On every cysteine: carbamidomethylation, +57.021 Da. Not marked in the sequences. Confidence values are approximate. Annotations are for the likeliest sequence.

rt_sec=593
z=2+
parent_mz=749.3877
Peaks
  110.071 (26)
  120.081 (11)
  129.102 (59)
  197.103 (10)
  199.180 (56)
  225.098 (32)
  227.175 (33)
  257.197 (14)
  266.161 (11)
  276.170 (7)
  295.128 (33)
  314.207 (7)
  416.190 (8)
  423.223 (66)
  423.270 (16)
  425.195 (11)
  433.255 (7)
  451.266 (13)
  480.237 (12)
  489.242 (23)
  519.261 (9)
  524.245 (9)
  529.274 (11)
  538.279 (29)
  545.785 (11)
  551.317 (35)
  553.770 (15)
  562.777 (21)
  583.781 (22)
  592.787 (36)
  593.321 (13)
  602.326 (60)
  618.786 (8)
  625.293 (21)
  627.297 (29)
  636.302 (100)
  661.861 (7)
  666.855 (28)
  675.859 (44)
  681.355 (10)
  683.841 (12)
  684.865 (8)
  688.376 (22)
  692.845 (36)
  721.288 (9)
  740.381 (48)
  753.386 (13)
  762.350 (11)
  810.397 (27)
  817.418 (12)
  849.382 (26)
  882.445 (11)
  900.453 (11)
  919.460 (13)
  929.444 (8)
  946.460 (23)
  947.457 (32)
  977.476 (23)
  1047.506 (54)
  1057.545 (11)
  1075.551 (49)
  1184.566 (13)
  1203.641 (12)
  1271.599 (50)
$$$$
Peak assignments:
110.071	imm(H)
120.081	imm(F)
197.103	internal-SH-CO
199.180	a2
225.098	internal-SH
227.175	b2
257.197	internal-KK
266.161	internal-HK
276.170	internal-KF
295.128	y2
314.207	b3
423.223	y3
423.270	a4
433.255	b4-H2O
451.266	b4
524.245	internal-EEHK
529.274	b9-H2O++
538.279	b9++
551.317	y4
583.781	y9-H2O++
592.787	y9++
593.321	b10-H2O++
602.326	b10++
627.297	y10-H2O++
636.302	y10++
666.855	b11-H2O++
675.859	b11++
681.355	b6
683.841	y11-H2O++
688.376	y5
692.845	y11++
740.381	p-H2O++
810.397	b7
817.418	y6
919.460	a8
929.444	b8-H2O
946.460	y7
947.457	b8
1047.506	y8
1057.545	b9-H2O
1075.551	b9
1184.566	y9
1203.641	b10
1271.599	y10
Shortlist:
1. ILSHTEEHKKFE | almost certain, 99%
Mods: none | Elemental formula: C67H104N18O21 | Theoretical neutral mass: 1496.7623 Da | Bond coverage: 11 of 11 | Neutral mass: 1496.761 Da | Residues whose order the peaks leave open: none

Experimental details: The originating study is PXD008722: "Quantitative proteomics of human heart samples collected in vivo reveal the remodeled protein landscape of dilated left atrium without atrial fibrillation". Source species: Homo sapiens. The sample: material: right atrium biopsy; clinical group: mitral valve regurgitation; fraction: 2. The digesting enzyme was trypsin. Run on Q Exactive, fragmented with HCD.